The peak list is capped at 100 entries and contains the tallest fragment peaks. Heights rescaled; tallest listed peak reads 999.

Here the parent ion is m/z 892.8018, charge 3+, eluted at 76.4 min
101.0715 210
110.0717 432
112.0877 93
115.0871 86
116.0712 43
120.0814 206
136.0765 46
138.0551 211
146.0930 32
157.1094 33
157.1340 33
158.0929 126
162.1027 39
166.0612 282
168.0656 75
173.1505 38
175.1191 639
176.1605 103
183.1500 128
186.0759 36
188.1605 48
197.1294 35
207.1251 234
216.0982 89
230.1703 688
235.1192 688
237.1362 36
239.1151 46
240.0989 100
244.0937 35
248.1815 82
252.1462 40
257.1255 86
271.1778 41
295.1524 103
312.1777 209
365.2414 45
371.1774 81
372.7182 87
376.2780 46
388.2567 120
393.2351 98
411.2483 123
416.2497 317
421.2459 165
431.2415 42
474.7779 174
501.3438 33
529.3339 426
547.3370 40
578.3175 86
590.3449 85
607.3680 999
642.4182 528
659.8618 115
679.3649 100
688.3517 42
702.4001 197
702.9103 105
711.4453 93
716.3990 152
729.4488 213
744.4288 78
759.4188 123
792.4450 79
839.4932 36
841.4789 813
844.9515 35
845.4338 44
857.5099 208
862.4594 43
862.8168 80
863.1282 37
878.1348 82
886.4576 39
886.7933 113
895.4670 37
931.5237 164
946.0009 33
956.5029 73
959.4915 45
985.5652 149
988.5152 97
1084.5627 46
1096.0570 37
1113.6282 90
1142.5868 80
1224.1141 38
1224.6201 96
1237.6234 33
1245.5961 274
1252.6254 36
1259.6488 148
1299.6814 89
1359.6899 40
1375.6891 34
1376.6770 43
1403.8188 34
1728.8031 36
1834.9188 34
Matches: {"[TMT6plex]-YGQTLRPIC[Carbamidomethyl]LPC[Carbamidomethyl]TQGTNQALR": "99%"}
PTMs: a TMT 6/10/11-plex tag on the N-terminus, carbamidomethylation on C9 and carbamidomethylation on C12; Theoretical neutral mass: 2675.3839 Da; Precursor error: -0.1 ppm; Intensity explained: 30%; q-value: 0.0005; Protein: Complement factor B (CFB, A0ABI7YSR0); Protein positions: 588-608; Organism: Felis catus; Measured neutral mass: 2675.384 Da; Residues the ladder does not order: G2-Q3, P7-C9, P11-C12, T16-L20
What each peak is:
* 101.0715 = immonium Q
* 112.0877 = immonium R-17
* 136.0765 = immonium Y
* 157.1094 = y1-18
* 158.0929 = y1-17
* 175.1191 = y1
* 230.1703 = tag ion
* 271.1778 = y2-17
* 365.2414 = a1
* 371.1774 = int(PIC[Carbamidomethyl])
* 393.2351 = b1
* 474.7779 = b6^2
* 578.3175 = b3
* 659.8618 = b9^2
* 679.3649 = b4
* 702.4001 = y6
* 716.3990 = b10^2
* 759.4188 = y7
* 792.4450 = b5
* 844.9515 = b12^2
* 886.4576 = b13-18^2
* 886.7933 = precursor-18^3
* 895.4670 = b13^2
* 931.5237 = b6-17
* 959.4915 = b14^2
* 988.5152 = y9
* 1142.5868 = y20^2
* 1245.5961 = y11

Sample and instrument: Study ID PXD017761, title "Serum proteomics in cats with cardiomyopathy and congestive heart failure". The material is from Felis catus. Experimental condition: material: serum. Digestion was done with trypsin. Instrument = Q Exactive.